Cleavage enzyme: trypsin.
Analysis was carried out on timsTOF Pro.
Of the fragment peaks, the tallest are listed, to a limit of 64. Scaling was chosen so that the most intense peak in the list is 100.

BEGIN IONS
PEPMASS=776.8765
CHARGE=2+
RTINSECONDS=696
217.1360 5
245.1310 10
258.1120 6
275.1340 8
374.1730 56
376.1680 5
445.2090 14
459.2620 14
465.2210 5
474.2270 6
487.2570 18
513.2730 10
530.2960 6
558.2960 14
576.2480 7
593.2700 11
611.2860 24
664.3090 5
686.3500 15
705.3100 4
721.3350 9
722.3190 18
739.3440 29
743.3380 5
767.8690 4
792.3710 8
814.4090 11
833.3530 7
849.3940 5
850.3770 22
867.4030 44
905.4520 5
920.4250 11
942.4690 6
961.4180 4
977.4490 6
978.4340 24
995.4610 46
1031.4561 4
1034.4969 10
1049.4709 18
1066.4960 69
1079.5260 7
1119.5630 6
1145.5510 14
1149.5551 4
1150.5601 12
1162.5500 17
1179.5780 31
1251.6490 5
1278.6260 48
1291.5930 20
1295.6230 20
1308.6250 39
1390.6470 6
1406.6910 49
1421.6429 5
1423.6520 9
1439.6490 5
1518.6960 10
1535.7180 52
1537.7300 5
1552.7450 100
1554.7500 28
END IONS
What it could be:
* LMEIAQQQHAQQQ | 0.99
Modifications: none
Molecular formula: C64H105N21O22S
Mass error: -5.1 ppm
Matched intensity: 74%
Backbone bonds with an ion: 12 of 12
Measured neutral mass: 1551.738 Da
Termini: one end was not made by the enzyme
Peaks accounted for:
ion	m/z
a2	217.1360
b2	245.1310
y2	275.1340
b3	374.1730
int MEIA	445.2090
a4	459.2620
int QQHA	465.2210
y4	474.2270
b4	487.2570
a5	530.2960
b5	558.2960
y5	611.2860
b6	686.3500
y6-17	722.3190
y6	739.3440
parent-18^2	767.8690
b7	814.4090
y7-17	850.3770
y7	867.4030
b8	942.4690
y8-17	978.4340
y8	995.4610
y9-17	1049.4709
y9	1066.4960
b9	1079.5260
b10	1150.5601
y10-17	1162.5500
y10	1179.5780
b11	1278.6260
y11-17	1291.5930
y11	1308.6250
b12	1406.6910
y12-18	1421.6429
y12	1439.6490
parent	1552.7450